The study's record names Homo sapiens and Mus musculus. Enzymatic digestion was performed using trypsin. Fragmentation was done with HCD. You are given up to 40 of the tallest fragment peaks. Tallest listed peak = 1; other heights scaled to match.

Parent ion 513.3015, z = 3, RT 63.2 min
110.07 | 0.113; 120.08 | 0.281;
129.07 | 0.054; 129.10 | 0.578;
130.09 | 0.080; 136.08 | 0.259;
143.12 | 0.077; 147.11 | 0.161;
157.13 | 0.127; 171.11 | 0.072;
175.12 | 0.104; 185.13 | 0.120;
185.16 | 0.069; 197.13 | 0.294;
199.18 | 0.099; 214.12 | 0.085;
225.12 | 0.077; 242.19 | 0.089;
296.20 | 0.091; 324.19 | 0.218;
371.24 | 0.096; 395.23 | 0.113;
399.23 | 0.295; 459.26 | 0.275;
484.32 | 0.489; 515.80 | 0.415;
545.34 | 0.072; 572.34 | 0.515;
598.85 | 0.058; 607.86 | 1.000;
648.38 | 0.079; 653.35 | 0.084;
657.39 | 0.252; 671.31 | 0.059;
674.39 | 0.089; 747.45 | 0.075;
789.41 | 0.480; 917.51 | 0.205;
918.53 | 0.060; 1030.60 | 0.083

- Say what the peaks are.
  y1 +K at 147.11, y4 +ERL at 545.34, y5 +E at 674.39, y6 +D at 789.41, y7 +K at 917.51, y7 2+ at 459.26, y8 +L at 1030.60, y8 2+ at 515.80, y9 2+ +L at 572.34, y10 2+ +A at 607.86, y11 2+ +V at 657.39, b2 +[Gln->pyro-Glu]-QL at 225.12, b3 +V at 324.19, b4 +A at 395.23, y1-H2O at 129.10, y1-NH3 at 130.09, y2-H2O at 242.19, y10-H2O 2+ at 598.85, y11-H2O 2+ at 648.38, a2 at 197.13, a3 at 296.20, internal-VA-CO at 143.12, internal-AL-CO at 157.13, internal-VA at 171.11, internal-AL at 185.13, internal-ERL at 399.23

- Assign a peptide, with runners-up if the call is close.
    [Gln->pyro-Glu]-QLVALLKDEERLK: confident